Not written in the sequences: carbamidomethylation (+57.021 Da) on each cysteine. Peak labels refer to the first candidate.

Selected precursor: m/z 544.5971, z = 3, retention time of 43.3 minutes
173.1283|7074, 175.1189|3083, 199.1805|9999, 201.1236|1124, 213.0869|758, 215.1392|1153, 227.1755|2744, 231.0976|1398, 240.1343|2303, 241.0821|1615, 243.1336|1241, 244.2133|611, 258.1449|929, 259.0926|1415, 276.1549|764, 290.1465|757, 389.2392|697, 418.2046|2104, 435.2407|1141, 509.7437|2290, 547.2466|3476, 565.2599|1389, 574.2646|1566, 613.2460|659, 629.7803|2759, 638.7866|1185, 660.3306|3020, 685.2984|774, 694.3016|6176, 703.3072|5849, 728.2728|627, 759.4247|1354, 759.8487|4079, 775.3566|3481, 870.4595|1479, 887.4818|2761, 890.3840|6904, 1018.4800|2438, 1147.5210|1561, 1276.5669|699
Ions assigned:
199.1805	a2
890.3840	y7
694.3016	y11-H2O^2
703.3072	y11^2
759.8487	y12^2
775.3566	y6
547.2466	y4
175.1189	y1
660.3306	y5
629.7803	y10-H2O^2
227.1755	b2
1018.4800	y8
240.1343	int EK-H2O
509.7437	y8^2
418.2046	y3
241.0821	int EE-H2O
574.2646	y9^2
1147.5210	y9
259.0926	int EE
231.0976	int EE-CO
565.2599	y9-H2O^2
243.1336	int LE
638.7866	y10^2
215.1392	int LE-CO
258.1449	int EK
290.1465	y2
1276.5669	y10
Proposed sequence: LLEEEKDDLEQDR, almost certain, 99%
Mass error: +0.5 ppm
Explained intensity: 79%
Backbone bonds with an ion: 12 of 12
Protein match: Myosin heavy chain (EHI_110180, C4LU72)
Taxon: Entamoeba histolytica
Residues the ladder does not order: none

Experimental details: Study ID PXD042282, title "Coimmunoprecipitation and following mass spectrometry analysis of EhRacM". The analysed material came from Entamoeba histolytica HM-1:IMSS. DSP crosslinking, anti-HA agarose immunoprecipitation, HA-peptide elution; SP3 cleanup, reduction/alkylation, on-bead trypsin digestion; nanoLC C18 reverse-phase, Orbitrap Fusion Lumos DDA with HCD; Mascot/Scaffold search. Sample conditions: strain: HM-1:IMSS; material: trophozoites; genotype: HA-EhRacM overexpression; treatment: DSP crosslinking; medium: BIS medium; extract: anti-HA co-immunoprecipitation eluate. Digested with trypsin. MS used: Orbitrap Fusion Lumos.